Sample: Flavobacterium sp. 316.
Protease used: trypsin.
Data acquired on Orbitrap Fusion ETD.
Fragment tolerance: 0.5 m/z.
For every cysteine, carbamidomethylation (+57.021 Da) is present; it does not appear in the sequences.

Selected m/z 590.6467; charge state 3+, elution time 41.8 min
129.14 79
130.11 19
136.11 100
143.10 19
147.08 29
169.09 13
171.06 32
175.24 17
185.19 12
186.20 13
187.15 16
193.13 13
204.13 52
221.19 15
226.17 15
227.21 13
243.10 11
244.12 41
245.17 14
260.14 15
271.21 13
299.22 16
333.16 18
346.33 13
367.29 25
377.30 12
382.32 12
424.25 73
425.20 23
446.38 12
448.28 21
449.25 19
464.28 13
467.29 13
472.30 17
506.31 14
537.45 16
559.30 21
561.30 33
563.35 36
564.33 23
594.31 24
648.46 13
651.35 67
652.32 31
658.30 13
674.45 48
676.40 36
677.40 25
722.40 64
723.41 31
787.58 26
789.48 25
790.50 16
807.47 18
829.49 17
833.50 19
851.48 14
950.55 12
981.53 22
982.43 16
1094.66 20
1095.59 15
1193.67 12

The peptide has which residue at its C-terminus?
Lysine, i.e. K.

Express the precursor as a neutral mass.
1768.918 Da, i.e. (m/z − 1.00728) × 3.

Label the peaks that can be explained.
136.11: imm Y; 129.14: y1-H2O; 424.25: y4; 651.35: y7; 722.40: y8; 204.13: y2; 676.40: b6; 171.06: b2; 652.32: y7 iso1; 723.41: y8 iso1; 147.08: y1; 789.48: b7; 367.29: y3; 594.31: y6; 425.20: y4 iso1; 981.53: y10; 559.30: b5-H2O; 1094.66: y11; 143.10: a2; 790.50: b7 iso1; 537.45: y5; 982.43: y10 iso1; 187.15: y2-NH3; 1095.59: y11 iso1; 658.30: b6-H2O; 1193.67: y12

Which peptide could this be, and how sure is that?
IGYDKVIMQAGGIGYGK (0.99)

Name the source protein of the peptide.
Phosphoribosylformylglycinamidine synthase (purL, A0ABY0LTL3, Flavobacterium anhuiense), residues 354 to 370.

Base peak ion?
The ion imm Y gives the peak at m/z 136.11; it corresponds to the immonium ion of tyrosine.

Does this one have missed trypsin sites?
1, located after K5.

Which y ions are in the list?
y1, y2, y3, y4, y5, y6, y7, y8, y10, y11 and y12.